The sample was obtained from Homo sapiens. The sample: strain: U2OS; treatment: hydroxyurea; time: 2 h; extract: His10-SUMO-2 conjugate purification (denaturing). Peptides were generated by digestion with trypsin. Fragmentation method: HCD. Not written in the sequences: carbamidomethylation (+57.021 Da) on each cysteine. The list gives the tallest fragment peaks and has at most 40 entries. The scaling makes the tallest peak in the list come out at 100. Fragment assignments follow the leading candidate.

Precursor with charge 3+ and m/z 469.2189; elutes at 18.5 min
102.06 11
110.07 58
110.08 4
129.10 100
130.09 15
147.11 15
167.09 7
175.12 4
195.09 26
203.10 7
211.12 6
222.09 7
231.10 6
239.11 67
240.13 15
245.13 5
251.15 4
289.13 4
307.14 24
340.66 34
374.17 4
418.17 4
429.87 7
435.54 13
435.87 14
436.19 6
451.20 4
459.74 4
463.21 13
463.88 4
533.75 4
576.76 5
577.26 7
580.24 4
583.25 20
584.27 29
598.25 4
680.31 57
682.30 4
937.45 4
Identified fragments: 102.06: imm. E; 110.07: imm. H; 129.10: y1-H2O; 130.09: y1-NH3; 147.11: y1; 203.10: TE-CO internal; 211.12: a2; 231.10: TE internal; 239.11: b2; 245.13: PF internal; 289.13: y2-H2O; 307.14: y2; 340.66: y5²⁺; 374.17: PFE internal; 418.17: y3-H2O; 435.54: y10³⁺; 435.87: y10³⁺ iso1; 436.19: y3; 451.20: b4-H2O; 463.21: parent-H2O³⁺; 533.75: y8²⁺; 580.24: b5-H2O; 583.25: y4; 584.27: y9²⁺; 598.25: b5; 680.31: y5; 937.45: y7
Assignment: THTEEKPFECK
Posterior probability: 0.99
Modifications: only the fixed ones
Bond coverage: 10 of 10
Protein match: Zinc finger protein 121 (ZNF121, P58317)
Location: 249-259
Neutral mass: 1404.635 Da